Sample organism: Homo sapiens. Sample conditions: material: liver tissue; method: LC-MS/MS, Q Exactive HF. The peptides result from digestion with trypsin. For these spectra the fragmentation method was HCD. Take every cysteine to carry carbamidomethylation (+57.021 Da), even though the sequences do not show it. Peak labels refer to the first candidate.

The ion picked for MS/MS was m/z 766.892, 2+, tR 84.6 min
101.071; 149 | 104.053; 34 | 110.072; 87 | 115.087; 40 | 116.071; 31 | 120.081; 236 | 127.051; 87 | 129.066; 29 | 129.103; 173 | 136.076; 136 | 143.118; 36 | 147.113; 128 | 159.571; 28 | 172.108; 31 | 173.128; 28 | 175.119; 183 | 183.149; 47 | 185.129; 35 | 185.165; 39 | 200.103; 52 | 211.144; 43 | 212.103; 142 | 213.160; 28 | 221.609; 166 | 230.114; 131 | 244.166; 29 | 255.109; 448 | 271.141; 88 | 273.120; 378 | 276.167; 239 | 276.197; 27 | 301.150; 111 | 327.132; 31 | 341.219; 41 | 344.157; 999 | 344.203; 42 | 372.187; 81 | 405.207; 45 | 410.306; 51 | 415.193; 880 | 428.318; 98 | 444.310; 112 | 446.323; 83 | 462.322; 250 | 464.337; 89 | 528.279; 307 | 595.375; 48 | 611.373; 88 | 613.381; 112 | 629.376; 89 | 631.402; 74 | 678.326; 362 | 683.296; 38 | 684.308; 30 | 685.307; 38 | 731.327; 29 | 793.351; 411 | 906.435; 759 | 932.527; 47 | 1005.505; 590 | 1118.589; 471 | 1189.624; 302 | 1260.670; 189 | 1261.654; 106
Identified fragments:
175.119: y1 +R
276.167: y2 +T
405.207: y3 +E
678.326: y5 +CL
793.351: y6 +D
906.435: y7 +L
1005.505: y8 +V
1118.589: y9 +L
1189.624: y10 +A
1260.670: y11 +A
273.120: b2 +(carb)-TQ
344.157: b3 +A
415.193: b4 +A
528.279: b5 +L
255.109: b2-H2O
327.132: b3-NH3
172.108: int QA-CO
185.129: int AL
185.165: int LV-CO
200.103: int QA
213.160: int LV
271.141: int QAA
101.071: imm. Q
Sequence: (carb)-TQAALVLDCLETR
Probability: 99%
Elemental formula: C63H109N19O23S | Share of listed intensity explained: 68% | Measured neutral mass: 1531.769 Da | Order not shown by the fragments: T1-Q2, C9-L10